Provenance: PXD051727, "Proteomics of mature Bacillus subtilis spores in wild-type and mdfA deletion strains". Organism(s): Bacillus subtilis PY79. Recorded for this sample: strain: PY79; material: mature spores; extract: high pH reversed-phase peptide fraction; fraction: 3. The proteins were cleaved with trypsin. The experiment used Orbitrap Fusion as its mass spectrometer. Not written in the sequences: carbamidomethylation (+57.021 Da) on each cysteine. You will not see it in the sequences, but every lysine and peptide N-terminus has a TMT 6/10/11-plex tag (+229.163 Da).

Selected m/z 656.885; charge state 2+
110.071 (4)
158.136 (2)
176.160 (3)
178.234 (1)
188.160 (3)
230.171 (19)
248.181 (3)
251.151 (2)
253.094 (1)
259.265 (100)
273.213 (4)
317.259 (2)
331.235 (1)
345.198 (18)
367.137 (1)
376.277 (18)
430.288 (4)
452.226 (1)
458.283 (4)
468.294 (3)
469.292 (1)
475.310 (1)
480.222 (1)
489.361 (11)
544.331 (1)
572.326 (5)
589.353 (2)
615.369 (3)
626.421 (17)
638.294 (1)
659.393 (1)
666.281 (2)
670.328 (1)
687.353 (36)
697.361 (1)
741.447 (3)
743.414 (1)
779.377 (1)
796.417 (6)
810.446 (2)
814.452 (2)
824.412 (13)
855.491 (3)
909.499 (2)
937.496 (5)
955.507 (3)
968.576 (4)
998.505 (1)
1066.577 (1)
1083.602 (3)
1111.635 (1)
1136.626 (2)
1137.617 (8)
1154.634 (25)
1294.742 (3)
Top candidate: DINDHLK (secure)
Modified residues: only the fixed ones | Formula: C52[13C]8H99N13[15N]2O17 | Monoisotopic mass: 1311.7552 Da | Protein's organism: Bacillus subtilis | Precursor neutral mass: 1311.755 Da | Order not shown by the fragments: none
Marked peaks:
110.071	immonium H
230.171	intact tag
251.151	internal HL
253.094	internal DH
345.198	b1
367.137	internal NDH
376.277	y1
430.288	a2
458.283	b2
480.222	internal INDH
489.361	y2
544.331	a3
572.326	b3
626.421	y3
670.328	b4-NH3
687.353	b4
741.447	y4
796.417	a5
824.412	b5
855.491	y5
909.499	a6
937.496	b6
968.576	y6